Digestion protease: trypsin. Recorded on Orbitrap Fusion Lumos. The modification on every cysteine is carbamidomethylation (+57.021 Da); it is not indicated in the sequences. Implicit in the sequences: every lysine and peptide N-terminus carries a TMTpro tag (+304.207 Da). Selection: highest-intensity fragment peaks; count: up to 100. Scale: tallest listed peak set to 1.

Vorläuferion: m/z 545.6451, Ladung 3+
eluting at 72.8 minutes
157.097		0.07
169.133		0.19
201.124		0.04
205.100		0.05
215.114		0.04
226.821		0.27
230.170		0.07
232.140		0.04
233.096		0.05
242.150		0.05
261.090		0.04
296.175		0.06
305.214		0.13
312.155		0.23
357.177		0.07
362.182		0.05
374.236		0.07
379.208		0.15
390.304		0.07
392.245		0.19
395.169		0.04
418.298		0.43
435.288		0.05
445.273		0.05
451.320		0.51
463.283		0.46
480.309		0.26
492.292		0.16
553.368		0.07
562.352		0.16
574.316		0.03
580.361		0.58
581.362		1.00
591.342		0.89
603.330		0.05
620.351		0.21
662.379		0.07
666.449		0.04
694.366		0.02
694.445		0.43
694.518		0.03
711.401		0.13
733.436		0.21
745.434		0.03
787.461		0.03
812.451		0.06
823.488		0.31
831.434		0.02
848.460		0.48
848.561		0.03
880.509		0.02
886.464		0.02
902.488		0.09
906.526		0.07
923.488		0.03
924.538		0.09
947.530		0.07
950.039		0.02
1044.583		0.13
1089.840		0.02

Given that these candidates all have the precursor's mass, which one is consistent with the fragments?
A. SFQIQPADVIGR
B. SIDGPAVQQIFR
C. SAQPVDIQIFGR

It's C: SAQPVDIQIFGR.

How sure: near certain
Fragment annotation:
* 215.114 = y2-NH3
* 232.140 = y2
* 305.214 = cleaved tag
* 312.155 = internal PVD
* 357.177 = internal DIQ
* 362.182 = y3-NH3
* 379.208 = y3
* 392.245 = b1
* 435.288 = a2
* 445.273 = b2-H2O
* 463.283 = b2
* 492.292 = y4
* 574.316 = b3-NH3
* 591.342 = b3
* 603.330 = y5-NH3
* 620.351 = y5
* 733.436 = y6
* 787.461 = b5
* 831.434 = y7-NH3
* 848.460 = y7
* 902.488 = b6
* 947.530 = y8
* 1044.583 = y9